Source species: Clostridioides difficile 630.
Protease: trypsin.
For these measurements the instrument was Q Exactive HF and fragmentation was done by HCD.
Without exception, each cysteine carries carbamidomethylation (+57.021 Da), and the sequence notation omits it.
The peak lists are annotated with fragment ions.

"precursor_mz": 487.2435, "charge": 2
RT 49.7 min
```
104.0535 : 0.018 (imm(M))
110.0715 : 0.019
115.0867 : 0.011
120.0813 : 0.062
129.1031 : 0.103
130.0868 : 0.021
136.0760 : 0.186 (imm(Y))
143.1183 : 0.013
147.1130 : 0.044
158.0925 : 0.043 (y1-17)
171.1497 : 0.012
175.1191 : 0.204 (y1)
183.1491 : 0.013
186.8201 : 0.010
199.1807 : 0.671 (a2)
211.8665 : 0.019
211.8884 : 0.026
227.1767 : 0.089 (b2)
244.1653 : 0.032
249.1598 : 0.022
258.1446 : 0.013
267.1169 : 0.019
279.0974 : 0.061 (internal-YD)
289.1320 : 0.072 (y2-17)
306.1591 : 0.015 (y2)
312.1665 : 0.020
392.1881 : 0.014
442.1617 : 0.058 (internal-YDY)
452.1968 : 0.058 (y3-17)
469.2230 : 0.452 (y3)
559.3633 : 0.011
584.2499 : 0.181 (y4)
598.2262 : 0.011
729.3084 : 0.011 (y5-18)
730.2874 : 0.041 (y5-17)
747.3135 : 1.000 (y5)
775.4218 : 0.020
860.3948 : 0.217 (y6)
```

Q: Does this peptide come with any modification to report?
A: No, there is none to report.

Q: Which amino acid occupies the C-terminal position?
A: R, arginine.

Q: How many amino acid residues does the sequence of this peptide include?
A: It has 7 residues.

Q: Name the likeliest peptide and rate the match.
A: IIYDYMR, firm

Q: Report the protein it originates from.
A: DUF4003 domain-containing protein (CD630_20620, Q188C9), residues 137 to 143.

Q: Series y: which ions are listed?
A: y1, y2, y3, y4, y5 and y6.

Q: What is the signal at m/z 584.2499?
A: Peak m/z 584.2499 -> y4: the last 4 residues (DYMR), charge 1+.

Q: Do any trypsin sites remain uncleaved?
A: No site was missed.